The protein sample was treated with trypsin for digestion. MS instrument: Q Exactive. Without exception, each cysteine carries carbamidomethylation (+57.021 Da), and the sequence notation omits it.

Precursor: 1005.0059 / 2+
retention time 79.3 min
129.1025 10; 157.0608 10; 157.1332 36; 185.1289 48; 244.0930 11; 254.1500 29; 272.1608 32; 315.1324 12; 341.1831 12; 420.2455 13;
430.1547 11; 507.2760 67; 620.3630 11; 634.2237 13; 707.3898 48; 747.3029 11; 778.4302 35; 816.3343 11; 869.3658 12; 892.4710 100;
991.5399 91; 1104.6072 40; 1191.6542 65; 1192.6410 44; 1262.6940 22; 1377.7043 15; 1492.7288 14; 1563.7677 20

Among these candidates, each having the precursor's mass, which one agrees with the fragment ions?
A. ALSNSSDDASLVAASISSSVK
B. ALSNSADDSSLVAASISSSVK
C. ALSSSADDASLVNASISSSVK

Select C (ALSSSADDASLVNASISSSVK). Ion matches (b and y): 7 for A, 7 for B and 16 for C.

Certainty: near certain, 99%
Annotated peaks:
y9: 892.4710
y10: 991.5399
y5: 507.2760
y12: 1191.6542
b2: 185.1289
y7: 707.3898
y11: 1104.6072
a2: 157.1332
y8: 778.4302
b3: 272.1608
b3-H2O: 254.1500
y13: 1262.6940
y16: 1563.7677
y14: 1377.7043
y15: 1492.7288
y4: 420.2455
b4-H2O: 341.1831
y6: 620.3630
b8: 747.3029
y1-H2O: 129.1025